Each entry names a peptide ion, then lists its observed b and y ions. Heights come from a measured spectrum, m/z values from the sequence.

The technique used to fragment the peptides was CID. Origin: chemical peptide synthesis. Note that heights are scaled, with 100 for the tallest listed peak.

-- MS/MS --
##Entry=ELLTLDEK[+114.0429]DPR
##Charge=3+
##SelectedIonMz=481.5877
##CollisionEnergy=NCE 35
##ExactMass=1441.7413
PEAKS
mass=175.119, height=8 y1
mass=243.134, height=4 b2
mass=272.172, height=100 y2
mass=315.172, height=10 y4++
mass=356.218, height=2 b3
mass=379.693, height=7 y5++
mass=387.199, height=18 y3
mass=437.207, height=56 y6++
mass=457.266, height=3 b4
mass=493.749, height=86 y7++
mass=528.782, height=1 b8++
mass=544.273, height=75 y8++
mass=570.350, height=3 b5
mass=586.296, height=64 b9++
mass=600.815, height=20 y9++
mass=629.337, height=6 y4
mass=634.822, height=1 b10++
mass=657.357, height=4 y10++
mass=685.377, height=1 b6
mass=814.419, height=3 b7

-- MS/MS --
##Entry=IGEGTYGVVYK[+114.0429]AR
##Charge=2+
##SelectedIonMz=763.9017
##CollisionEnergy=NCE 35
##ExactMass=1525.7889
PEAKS
mass=246.156, height=6 y2
mass=300.155, height=2 b3
mass=357.177, height=3 b4
mass=458.225, height=2 b5
mass=488.294, height=29 y3
mass=535.293, height=3 y8++
mass=585.817, height=3 y9++
mass=614.328, height=13 y10++
mass=621.288, height=8 b6
mass=651.357, height=81 y4
mass=676.846, height=1 b12++
mass=678.309, height=2 b7
mass=678.849, height=14 y11++
mass=707.360, height=29 y12++
mass=750.426, height=82 y5
mass=777.378, height=6 b8
mass=849.494, height=22 y6
mass=876.446, height=13 b9
mass=906.516, height=100 y7
mass=1039.510, height=5 b10
mass=1069.579, height=50 y8
mass=1170.627, height=8 y9
mass=1227.648, height=9 y10
mass=1281.647, height=11 b11
mass=1352.684, height=7 b12

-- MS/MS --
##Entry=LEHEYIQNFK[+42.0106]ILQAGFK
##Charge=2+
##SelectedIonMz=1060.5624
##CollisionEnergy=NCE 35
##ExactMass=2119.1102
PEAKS
mass=351.203, height=5 y3
mass=380.193, height=7 b3
mass=422.240, height=15 y4
mass=509.235, height=18 b4
mass=550.298, height=14 y5
mass=587.780, height=2 b9++
mass=663.382, height=38 y6
mass=672.299, height=37 b5
mass=672.833, height=8 b10++
mass=776.466, height=29 y7
mass=785.383, height=52 b6
mass=785.917, height=9 b12++
mass=849.946, height=2 b13++
mass=870.970, height=2 y14++
mass=885.465, height=3 b14++
mass=913.441, height=31 b7
mass=913.975, height=7 b15++
mass=939.499, height=100 y15++
mass=946.572, height=27 y8
mass=987.510, height=4 b16++
mass=1004.020, height=4 y16++
mass=1027.484, height=21 b8
mass=1093.641, height=25 y9
mass=1174.553, height=27 b9
mass=1207.683, height=51 y10
mass=1335.742, height=87 y11
mass=1344.658, height=26 b10
mass=1448.826, height=51 y12
mass=1457.742, height=45 b11
mass=1570.826, height=26 b12
mass=1611.889, height=40 y13
mass=1698.885, height=18 b13
mass=1740.932, height=15 y14
mass=1769.922, height=16 b14
mass=1826.944, height=3 b15
mass=1974.012, height=1 b16

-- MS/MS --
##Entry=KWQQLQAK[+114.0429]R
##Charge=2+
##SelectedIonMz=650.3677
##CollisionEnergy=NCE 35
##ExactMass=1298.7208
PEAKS
mass=315.182, height=33 b2
mass=342.695, height=1 b5++
mass=365.222, height=2 y5++
mass=406.724, height=5 b6++
mass=417.257, height=20 y2
mass=443.240, height=13 b3
mass=488.294, height=34 y3
mass=493.281, height=12 y7++
mass=563.312, height=6 b8++
mass=571.299, height=17 b4
mass=586.320, height=85 y8++
mass=616.353, height=45 y4
mass=684.383, height=5 b5
mass=729.437, height=52 y5
mass=812.441, height=9 b6
mass=857.495, height=100 y6
mass=883.478, height=5 b7
mass=985.554, height=87 y7
mass=1125.616, height=13 b8
mass=1171.633, height=47 y8

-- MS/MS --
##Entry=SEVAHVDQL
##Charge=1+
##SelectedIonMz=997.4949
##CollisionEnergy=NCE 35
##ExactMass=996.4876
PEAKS
mass=316.150, height=2 b3
mass=524.246, height=49 b5
mass=611.315, height=52 y5
mass=623.315, height=100 b6
mass=682.352, height=26 y6
mass=738.342, height=71 b7
mass=781.420, height=24 y7
mass=866.400, height=86 b8

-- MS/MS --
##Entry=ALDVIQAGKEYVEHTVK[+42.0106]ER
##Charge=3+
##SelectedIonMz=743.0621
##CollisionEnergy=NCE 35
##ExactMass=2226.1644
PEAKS
mass=287.171, height=1 y4++
mass=300.155, height=22 b3
mass=304.162, height=4 y2
mass=399.224, height=19 b4
mass=406.225, height=9 y6++
mass=448.764, height=2 b9++
mass=470.746, height=6 y7++
mass=474.267, height=11 y3
mass=512.308, height=10 b5
mass=513.285, height=5 b10++
mass=520.280, height=4 y8++
mass=573.336, height=20 y4
mass=594.817, height=6 b11++
mass=601.812, height=9 y9++
mass=640.366, height=7 b6
mass=644.351, height=6 b12++
mass=666.333, height=9 y10++
mass=674.383, height=35 y5
mass=708.872, height=6 b13++
mass=711.404, height=9 b7
mass=730.381, height=26 y11++
mass=758.891, height=23 y12++
mass=768.425, height=2 b8
mass=777.402, height=14 b14++
mass=794.410, height=45 y13++
mass=811.442, height=23 y6
mass=827.925, height=13 b15++
mass=858.439, height=39 y14++
mass=877.460, height=7 b16++
mass=896.520, height=5 b9
mass=914.981, height=100 y15++
mass=940.485, height=21 y7
mass=962.512, height=6 b17++
mass=964.515, height=19 y16++
mass=1022.029, height=56 y17++
mass=1025.563, height=13 b10
mass=1027.034, height=12 b18++
mass=1039.553, height=8 y8
mass=1078.571, height=1 y18++
mass=1188.626, height=7 b11
mass=1202.616, height=5 y9
mass=1287.694, height=4 b12
mass=1331.659, height=3 y10
mass=1416.737, height=9 b13
mass=1654.844, height=1 b15

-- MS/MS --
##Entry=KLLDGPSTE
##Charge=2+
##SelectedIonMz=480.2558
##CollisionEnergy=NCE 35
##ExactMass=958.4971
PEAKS
mass=148.060, height=26 y1
mass=242.186, height=16 b2
mass=249.108, height=41 y2
mass=336.140, height=5 y3
mass=355.270, height=74 b3
mass=356.205, height=14 b7++
mass=406.729, height=9 b8++
mass=433.193, height=17 y4
mass=470.297, height=78 b4
mass=490.214, height=48 y5
mass=527.319, height=17 b5
mass=605.241, height=86 y6
mass=624.372, height=9 b6
mass=711.404, height=53 b7
mass=718.325, height=29 y7
mass=812.451, height=100 b8
mass=831.409, height=3 y8

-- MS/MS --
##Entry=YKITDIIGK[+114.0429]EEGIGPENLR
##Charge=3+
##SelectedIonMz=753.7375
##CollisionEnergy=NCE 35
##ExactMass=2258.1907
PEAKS
mass=288.203, height=2 y2
mass=292.166, height=9 b2
mass=314.674, height=3 y5++
mass=343.185, height=2 y6++
mass=399.727, height=2 y7++
mass=402.246, height=4 y3
mass=405.250, height=7 b3
mass=424.250, height=1 b7++
mass=428.238, height=1 y8++
mass=506.297, height=4 b4
mass=531.289, height=3 y4
mass=557.280, height=4 y10++
mass=573.830, height=4 b9++
mass=621.324, height=10 b5
mass=628.341, height=36 y5
mass=638.351, height=10 b10++
mass=678.349, height=10 y11++
mass=685.363, height=100 y6
mass=702.872, height=14 b11++
mass=706.860, height=35 y12++
mass=731.383, height=16 b12++
mass=734.408, height=22 b6
mass=763.402, height=6 y13++
mass=787.925, height=49 b13++
mass=798.447, height=14 y7
mass=816.436, height=28 b14++
mass=819.944, height=10 y14++
mass=847.492, height=35 b7
mass=855.468, height=35 y8
mass=864.962, height=2 b15++
mass=877.458, height=7 y15++
mass=904.514, height=4 b8
mass=927.981, height=27 y16++
mass=929.483, height=7 b16++
mass=984.511, height=74 y9
mass=986.505, height=7 b17++
mass=1043.047, height=6 b18++
mass=1048.571, height=1 y18++
mass=1113.553, height=10 y10
mass=1146.652, height=5 b9
mass=1275.694, height=2 b10
mass=1412.713, height=2 y12

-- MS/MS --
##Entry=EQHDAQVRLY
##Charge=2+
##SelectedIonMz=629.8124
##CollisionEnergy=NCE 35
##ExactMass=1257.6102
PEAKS
mass=395.167, height=6 b3
mass=451.266, height=33 y3
mass=482.733, height=11 b8++
mass=501.262, height=100 y8++
mass=510.194, height=6 b4
mass=539.275, height=94 b9++
mass=550.335, height=17 y4
mass=565.291, height=11 y9++
mass=678.393, height=11 y5
mass=749.430, height=22 y6
mass=808.358, height=6 b7
mass=864.457, height=22 y7
mass=1001.516, height=17 y8

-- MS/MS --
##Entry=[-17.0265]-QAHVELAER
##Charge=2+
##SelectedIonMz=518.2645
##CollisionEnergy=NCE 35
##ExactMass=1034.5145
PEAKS
mass=175.119, height=10 y1
mass=304.162, height=9 y2
mass=320.135, height=55 b3
mass=358.701, height=1 y6++
mass=375.199, height=23 y3
mass=419.204, height=37 b4
mass=427.230, height=45 y7++
mass=462.749, height=1 y8++
mass=488.283, height=44 y4
mass=548.246, height=34 b5
mass=617.325, height=100 y5
mass=661.330, height=23 b6
mass=716.394, height=52 y6
mass=732.367, height=9 b7
mass=861.410, height=11 b8

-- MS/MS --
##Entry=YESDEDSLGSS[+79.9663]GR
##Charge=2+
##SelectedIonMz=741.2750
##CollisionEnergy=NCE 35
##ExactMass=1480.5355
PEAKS
mass=232.140, height=8 y2
mass=293.113, height=52 b2
mass=328.642, height=2 y6++
mass=380.145, height=11 b3
mass=399.139, height=11 y3
mass=486.171, height=10 y4
mass=494.193, height=2 y9++
mass=495.172, height=24 b4
mass=543.192, height=100 y5
mass=595.222, height=17 y11++
mass=624.215, height=41 b5
mass=656.276, height=43 y6
mass=659.743, height=4 y12++
mass=826.274, height=13 b7
mass=858.335, height=38 y8
mass=939.358, height=38 b8
mass=987.378, height=16 y9
mass=996.379, height=18 b9
mass=1083.411, height=8 b10
mass=1102.405, height=15 y10
mass=1189.437, height=96 y11
mass=1250.410, height=1 b11
mass=1307.431, height=2 b12

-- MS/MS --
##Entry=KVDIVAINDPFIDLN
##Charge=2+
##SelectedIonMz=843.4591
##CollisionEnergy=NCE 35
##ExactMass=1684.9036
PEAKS
mass=246.145, height=3 y2
mass=361.172, height=8 y3
mass=427.261, height=2 b8++
mass=456.282, height=7 b4
mass=474.256, height=6 y4
mass=484.774, height=2 b9++
mass=533.301, height=1 b10++
mass=555.350, height=35 b5
mass=606.835, height=4 b11++
mass=621.324, height=2 y5
mass=626.387, height=31 b6
mass=663.377, height=10 b12++
mass=718.377, height=42 y6
mass=720.890, height=56 b13++
mass=739.471, height=92 b7
mass=777.432, height=100 b14++
mass=833.404, height=13 y7
mass=853.514, height=7 b8
mass=947.447, height=68 y8
mass=968.541, height=37 b9
mass=1060.531, height=29 y9
mass=1065.594, height=2 b10
mass=1131.568, height=47 y10
mass=1212.662, height=16 b11
mass=1230.636, height=9 y11
mass=1325.746, height=35 b12
mass=1343.721, height=4 y12
mass=1440.773, height=15 b13
mass=1458.747, height=4 y13
mass=1553.857, height=3 b14